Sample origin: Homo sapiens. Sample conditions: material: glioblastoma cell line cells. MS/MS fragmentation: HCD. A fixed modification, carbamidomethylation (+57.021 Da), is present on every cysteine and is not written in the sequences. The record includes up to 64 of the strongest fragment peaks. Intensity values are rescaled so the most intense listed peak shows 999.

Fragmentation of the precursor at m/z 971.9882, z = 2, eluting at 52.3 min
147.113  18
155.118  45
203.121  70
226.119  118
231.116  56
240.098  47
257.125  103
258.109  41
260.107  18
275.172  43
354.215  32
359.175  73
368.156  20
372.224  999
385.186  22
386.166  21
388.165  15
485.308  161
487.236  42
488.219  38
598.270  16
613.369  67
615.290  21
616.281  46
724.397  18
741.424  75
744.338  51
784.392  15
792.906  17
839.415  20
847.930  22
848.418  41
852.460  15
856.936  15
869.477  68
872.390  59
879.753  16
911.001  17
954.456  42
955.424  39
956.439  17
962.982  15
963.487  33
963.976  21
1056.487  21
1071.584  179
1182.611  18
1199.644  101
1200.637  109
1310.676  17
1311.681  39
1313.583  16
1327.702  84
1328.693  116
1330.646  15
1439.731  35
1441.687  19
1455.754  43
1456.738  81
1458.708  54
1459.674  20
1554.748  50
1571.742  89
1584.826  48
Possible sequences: {"VMQQQQ(+0.98)QTTQQQLPQK": 0.45, "VMQQQ(+0.98)QQTTQQQLPQK": 0.35, "VMQQ(+0.98)QQQTTQQQLPQK": 0.15}
Organism: Homo sapiens; Neutral mass: 1941.962 Da
Assignments (first sequence): {"y1": 147.113, "a2": 203.121, "internal PQ": 226.119, "b2": 231.116, "internal QQ": 257.125, "internal QQ(+0.98)": 258.109, "internal MQ": 260.107, "y2": 275.172, "y3-H2O": 354.215, "b3": 359.175, "y3": 372.224, "internal QQQ": 385.186, "internal QQQ(+0.98)": 386.166, "internal MQQ": 388.165, "y4": 485.308, "b4": 487.236, "b5-NH3": 598.270, "y5": 613.369, "b5": 615.290, "y6-NH3": 724.397, "y6": 741.424, "b6": 744.338, "y13-NH3^2+": 784.392, "y13^2+": 792.906, "y14-H2O^2+": 847.930, "y14-NH3^2+": 848.418, "y7-NH3": 852.460, "y14^2+": 856.936, "y7": 869.477, "b7": 872.390, "b8-H2O": 955.424, "parent-H2O^2+": 962.982, "parent-NH3^2+": 963.487, "b9-H2O": 1056.487, "y9": 1071.584, "y10-NH3": 1182.611, "y10": 1199.644, "y10 isotope": 1200.637, "y11-H2O": 1310.676, "b11-NH3": 1313.583, "y11": 1328.693, "y12-NH3": 1439.731, "y12": 1456.738, "b13-NH3": 1554.748, "b13": 1571.742, "y13": 1584.826}